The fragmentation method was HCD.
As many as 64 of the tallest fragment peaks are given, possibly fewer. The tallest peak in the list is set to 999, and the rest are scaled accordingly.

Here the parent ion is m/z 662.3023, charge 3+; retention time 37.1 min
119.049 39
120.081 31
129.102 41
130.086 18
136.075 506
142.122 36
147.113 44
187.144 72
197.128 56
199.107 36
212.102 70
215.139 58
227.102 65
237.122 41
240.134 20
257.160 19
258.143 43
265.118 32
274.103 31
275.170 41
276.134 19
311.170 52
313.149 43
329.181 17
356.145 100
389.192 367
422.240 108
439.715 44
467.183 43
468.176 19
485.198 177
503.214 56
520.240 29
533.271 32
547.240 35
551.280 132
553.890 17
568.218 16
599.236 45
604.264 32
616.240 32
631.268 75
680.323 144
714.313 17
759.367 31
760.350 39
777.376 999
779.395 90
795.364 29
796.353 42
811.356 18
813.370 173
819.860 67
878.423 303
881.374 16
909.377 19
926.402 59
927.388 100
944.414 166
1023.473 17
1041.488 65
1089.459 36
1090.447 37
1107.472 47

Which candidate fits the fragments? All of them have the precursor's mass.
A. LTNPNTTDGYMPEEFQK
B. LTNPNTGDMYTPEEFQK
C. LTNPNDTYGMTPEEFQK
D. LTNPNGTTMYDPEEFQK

B - LTNPNTGDMYTPEEFQK. Matched b and y ions by option: 9 for A, 15 for B, 12 for C and 9 for D.

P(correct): 0.99
Fragment matches: Imm-F (120.08); y1-H2O (129.10); y1-NH3 (130.09); Imm-Y (136.08); y1 (147.11); a2 (187.14); b2-H2O (197.13); int. TP (199.11); int. NP (212.10); b2 (215.14); int. PE (227.10); int. YT-CO (237.12); y2-H2O (257.16); y2-NH3 (258.14); int. YT (265.12); int. TGD (274.10); y2 (275.17); int. FQ (276.13); b3-H2O (311.17); int. TNP (313.15); b3 (329.18); int. PEE (356.15); y6++ (389.19); y3 (422.24); y7++ (439.72); int. PNTGD (485.20); int. PEEF (503.21); y4-H2O (533.27); y4 (551.28); int. PNTGDM (616.24); int. PEEFQ (631.27); y5 (680.32); y12-H2O++ (714.31); y6-H2O (759.37); y6-NH3 (760.35); y6 (777.38); b8-H2O (795.36); b8 (813.37); y14-H2O++ (819.86); y7 (878.42); b9-H2O (926.40); b9-NH3 (927.39); b9 (944.41); y8-H2O (1023.47); y8 (1041.49); b10-H2O (1089.46); b10-NH3 (1090.45); b10 (1107.47)